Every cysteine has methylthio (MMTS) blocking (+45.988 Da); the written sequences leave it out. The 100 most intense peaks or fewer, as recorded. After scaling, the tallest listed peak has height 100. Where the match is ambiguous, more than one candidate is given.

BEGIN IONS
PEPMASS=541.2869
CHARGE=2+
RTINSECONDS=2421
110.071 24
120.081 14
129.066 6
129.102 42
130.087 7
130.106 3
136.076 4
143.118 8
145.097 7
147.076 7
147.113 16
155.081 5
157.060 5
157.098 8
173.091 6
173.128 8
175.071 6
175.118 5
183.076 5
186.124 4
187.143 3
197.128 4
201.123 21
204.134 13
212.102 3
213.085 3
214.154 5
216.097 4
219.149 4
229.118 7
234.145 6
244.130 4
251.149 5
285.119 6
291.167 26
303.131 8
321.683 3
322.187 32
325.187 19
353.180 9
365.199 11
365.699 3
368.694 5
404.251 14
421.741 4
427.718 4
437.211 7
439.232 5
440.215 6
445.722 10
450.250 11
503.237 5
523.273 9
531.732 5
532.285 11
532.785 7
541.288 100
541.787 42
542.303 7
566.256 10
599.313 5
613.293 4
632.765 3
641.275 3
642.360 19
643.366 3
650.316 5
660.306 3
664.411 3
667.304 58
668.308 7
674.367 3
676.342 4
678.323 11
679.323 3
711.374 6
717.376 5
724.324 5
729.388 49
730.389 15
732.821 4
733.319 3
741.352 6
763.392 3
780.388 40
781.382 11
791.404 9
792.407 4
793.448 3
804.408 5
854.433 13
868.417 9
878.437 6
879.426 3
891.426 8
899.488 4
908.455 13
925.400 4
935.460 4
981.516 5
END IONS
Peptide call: [Gln->pyro-Glu]-QAGLSTHLSGK, almost certain, 99%
Calculated mass: 1080.5564 Da | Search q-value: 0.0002 | Protein match: Transforming growth factor-beta-induced protein ig-h3 (Tgfbi, D4A8G5) | Location: 397-407 | Protein's organism: Rattus norvegicus | Neutral mass: 1080.559 Da | Order not shown by the fragments: Q1-A2, T6-H7
Peak annotations: 110.071 is immonium H; 129.102 is y1-H2O; 130.087 is y1-NH3; 130.106 is y1-H2O isotope; 147.113 is y1; 155.081 is a2; 183.076 is b2; 186.124 is y2-H2O; 204.134 is y2; 212.102 is a3; 291.167 is y3; 321.683 is y6 2+; 325.187 is a4; 353.180 is b4; 365.199 is y7 2+; 365.699 is y7 2+ isotope; 404.251 is y4; 421.741 is y8 2+; 439.232 is LSTH internal; 440.215 is b5; 450.250 is y9 2+; 532.285 is prec-H2O 2+; 532.785 is prec-H2O 2+ isotope; 541.288 is prec 2+; 541.787 is prec 2+ isotope; 642.360 is y6; 643.366 is y6 isotope; 660.306 is b7-H2O; 678.323 is b7; 679.323 is b7 isotope; 711.374 is y7-H2O; 729.388 is y7; 730.389 is y7 isotope; 791.404 is b8; 792.407 is b8 isotope; 878.437 is b9; 899.488 is y9; 935.460 is b10

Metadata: The sample derives from Rattus norvegicus. Conditions of this sample: strain: BXH6 recombinant inbred; material: liver; genotype: wild type. Protease: trypsin. The measurements used Orbitrap Exploris 480 as the mass spectrometer and HCD for fragmentation.